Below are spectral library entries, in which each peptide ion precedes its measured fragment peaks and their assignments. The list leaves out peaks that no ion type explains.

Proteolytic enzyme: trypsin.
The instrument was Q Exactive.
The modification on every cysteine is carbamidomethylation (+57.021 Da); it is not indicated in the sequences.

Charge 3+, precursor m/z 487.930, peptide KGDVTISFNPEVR
```text
120.08	85.4 (imm(F))
145.06	7.8 (int GD-CO)
158.09	7.2 (y_1-NH3+)
173.06	5.8 (int GD)
175.12	25.5 (y_1+)
183.11	3.2 (int VT-H2O)
187.14	3.4 (int TI-CO)
197.13	3.3 (int TI-H2O)
199.11	5.0 (int PE-CO)
201.12	1.9 (int VT)
207.11	13.7 (int SF-CO)
215.14	7.5 (int TI)
217.10	2.7 (int SF-H2O)
227.10	9.6 (int PE)
235.11	2.6 (int SF)
257.16	5.1 (y_2-NH3+)
262.12	4.6 (int FN)
274.19	37.0 (y_2+)
283.14	3.4 (b_3-H2O+)
301.15	6.1 (b_3+)
326.17	5.1 (int PEV)
342.19	1.3 (b_7-H2O++)
372.22	6.4 (a_4+)
373.17	3.3 (int GDVT)
385.22	7.0 (y_3-H2O+)
400.22	8.0 (b_4+)
403.23	10.8 (y_3+)
483.26	25.3 (b_5-H2O+)
500.28	100.0 (y_4+)
596.34	6.1 (b_6-H2O+)
597.30	8.3 (y_5-NH3+)
614.33	29.0 (y_5+)
683.38	13.9 (b_7-H2O+)
701.39	12.0 (b_7+)
761.39	8.5 (y_6+)
831.42	1.8 (b_8-NH3+)
```
Match confidence: 99%

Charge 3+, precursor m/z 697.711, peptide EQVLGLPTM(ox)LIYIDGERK
```text
101.07	5.3 (imm(Q))
102.06	23.8 (a_1+)
129.10	16.8 (y_1-H2O+)
130.09	9.1 (y_1-NH3+)
136.08	39.2 (imm(Y))
143.12	14.6 (int LG-CO)
147.11	16.7 (y_1+)
171.11	16.4 (int LG)
181.10	3.4 (int PT-H2O)
185.16	15.0 (int VL-CO)
199.11	15.7 (int PT)
201.12	12.3 (int ID-CO)
213.16	15.7 (int VL)
229.12	2.7 (int ID)
233.13	8.3 (int M(ox)L-CO)
240.10	64.8 (b_2-H2O+)
241.08	10.2 (b_2-NH3+)
258.11	44.3 (b_2+)
261.13	5.4 (int M(ox)L)
270.18	17.0 (int VLG)
284.20	3.5 (int LGL)
303.21	4.3 (y_2+)
328.13	12.8 (int PTM(ox)-H2O)
339.17	36.6 (b_3-H2O+)
346.14	24.5 (int PTM(ox))
357.18	11.5 (b_3+)
452.25	5.2 (b_4-H2O+)
459.23	26.2 (int LPTM(ox))
489.28	59.1 (y_4+)
604.30	16.4 (y_5+)
717.39	22.7 (y_6+)
862.43	5.3 (y_7-H2O+)
863.42	3.0 (y_7-NH3+)
880.45	100.0 (y_7+)
993.54	39.1 (y_8+)
1253.65	7.1 (y_10+)
1451.75	48.7 (y_12+)
```
Match confidence: 99%